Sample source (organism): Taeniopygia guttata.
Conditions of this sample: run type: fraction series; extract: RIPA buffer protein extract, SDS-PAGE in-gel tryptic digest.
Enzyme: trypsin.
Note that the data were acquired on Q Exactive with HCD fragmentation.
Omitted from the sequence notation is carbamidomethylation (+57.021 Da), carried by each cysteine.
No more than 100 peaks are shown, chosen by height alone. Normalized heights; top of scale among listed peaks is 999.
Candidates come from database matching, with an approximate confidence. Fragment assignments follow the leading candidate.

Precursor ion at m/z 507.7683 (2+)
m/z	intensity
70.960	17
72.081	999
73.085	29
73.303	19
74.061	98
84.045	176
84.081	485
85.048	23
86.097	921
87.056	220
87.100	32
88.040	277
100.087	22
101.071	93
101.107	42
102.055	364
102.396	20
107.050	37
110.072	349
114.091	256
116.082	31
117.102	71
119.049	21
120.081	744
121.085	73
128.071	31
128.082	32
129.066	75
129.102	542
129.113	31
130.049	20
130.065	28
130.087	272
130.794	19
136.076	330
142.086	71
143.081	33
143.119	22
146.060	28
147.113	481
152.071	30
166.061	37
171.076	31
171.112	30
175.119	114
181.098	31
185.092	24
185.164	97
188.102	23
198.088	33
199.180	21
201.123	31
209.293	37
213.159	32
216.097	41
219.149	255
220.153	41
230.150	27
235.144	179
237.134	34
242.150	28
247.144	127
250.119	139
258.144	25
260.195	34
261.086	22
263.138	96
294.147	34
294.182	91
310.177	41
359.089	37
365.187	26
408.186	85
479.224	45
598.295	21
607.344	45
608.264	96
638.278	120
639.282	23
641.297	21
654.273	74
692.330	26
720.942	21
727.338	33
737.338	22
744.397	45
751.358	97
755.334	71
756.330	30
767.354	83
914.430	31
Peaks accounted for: y1 at 147.113, y2 at 260.195, y5 at 607.344, y6 at 744.397, b1 at 142.086, b3 at 408.186, b4 at 479.224, b5 at 608.264, b6 at 755.334, y1-H2O at 129.102, y1-NH3 at 130.087, b6-H2O at 737.338, a1 at 114.091, a6 at 727.338, immonium V at 72.081, immonium E-H2O at 84.045, immonium K-NH3 at 84.081, immonium L/I at 86.097, immonium K at 101.107, immonium E at 102.055, immonium H at 110.072, immonium F at 120.081, immonium V isotope at 73.085, immonium E-H2O isotope at 85.048, immonium L/I isotope at 87.100, immonium F isotope at 121.085
First choice: [Acetyl]-VEHAEFLK [99%]
Mods: acetylation on the N-terminus | Formula: C47H71N11O14 | Calculated mass: 1013.5182 Da | Precursor mass error: +3.8 ppm | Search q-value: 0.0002 | Protein: Gelsolin (GSN, A0A674GU47) | Protein positions: 50-57 | Protein's organism: Taeniopygia guttata